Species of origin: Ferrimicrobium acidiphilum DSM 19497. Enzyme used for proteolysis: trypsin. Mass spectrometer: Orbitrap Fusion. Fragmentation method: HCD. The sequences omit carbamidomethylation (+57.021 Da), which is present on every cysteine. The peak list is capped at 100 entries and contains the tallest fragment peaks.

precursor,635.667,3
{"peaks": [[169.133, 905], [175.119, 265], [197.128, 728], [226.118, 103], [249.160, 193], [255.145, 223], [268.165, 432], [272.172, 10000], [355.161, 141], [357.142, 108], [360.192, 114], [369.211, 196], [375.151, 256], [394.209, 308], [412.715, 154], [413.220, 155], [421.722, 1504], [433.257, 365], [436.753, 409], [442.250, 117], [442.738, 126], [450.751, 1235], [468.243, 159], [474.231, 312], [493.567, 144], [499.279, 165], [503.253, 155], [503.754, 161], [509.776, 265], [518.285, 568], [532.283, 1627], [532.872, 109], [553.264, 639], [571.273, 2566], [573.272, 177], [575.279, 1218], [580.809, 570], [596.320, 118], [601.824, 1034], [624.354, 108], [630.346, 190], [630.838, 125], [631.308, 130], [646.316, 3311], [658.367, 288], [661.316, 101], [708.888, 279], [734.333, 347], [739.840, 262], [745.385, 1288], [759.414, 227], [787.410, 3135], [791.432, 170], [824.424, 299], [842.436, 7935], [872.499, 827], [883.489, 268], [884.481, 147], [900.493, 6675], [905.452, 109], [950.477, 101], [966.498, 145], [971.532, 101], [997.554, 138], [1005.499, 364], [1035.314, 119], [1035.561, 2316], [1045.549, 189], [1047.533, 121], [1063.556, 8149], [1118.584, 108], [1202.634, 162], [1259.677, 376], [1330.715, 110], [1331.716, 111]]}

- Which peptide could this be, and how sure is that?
  YLRPGAELYPVATSDPR
Est. probability: 99%
Alternative assignments: none

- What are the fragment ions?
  {"internal PV-28": 169.133, "y1": 175.119, "internal PV": 197.128, "internal PGA": 226.118, "a2": 249.160, "y2-17": 255.145, "internal PVA": 268.165, "y2": 272.172, "internal PGAE": 355.161, "internal YPV": 360.192, "internal PVAT": 369.211, "internal ATSD": 375.151, "b7^2+": 394.209, "y8-18^2+": 412.715, "y8-18^2+ iso1": 413.220, "y8^2+": 421.722, "b3": 433.257, "b8^2+": 450.751, "internal PGAEL": 468.243, "y4": 474.231, "y9^2+": 503.253, "y9^2+ iso1": 503.754, "b9^2+": 532.283, "internal PVATSD": 571.273, "y5": 575.279, "b10^2+": 580.809, "b11^2+": 630.346, "internal PGAELY": 631.308, "y6": 646.316, "b6": 658.367, "y7": 745.385, "a7": 759.414, "b7": 787.410, "y8-18": 824.424, "y8": 842.436, "a8": 872.499, "b8": 900.493, "y9": 1005.499, "a9": 1035.561, "b9-18": 1045.549, "b9": 1063.556, "y10": 1118.584, "b11": 1259.677, "b12": 1330.715, "b12 iso1": 1331.716}

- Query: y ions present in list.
  y1, y2, y4, y5, y6, y7, y8, y9 and y10.

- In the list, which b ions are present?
  b3, b6, b7, b8, b9, b10, b11 and b12.

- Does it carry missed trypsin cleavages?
  No, none.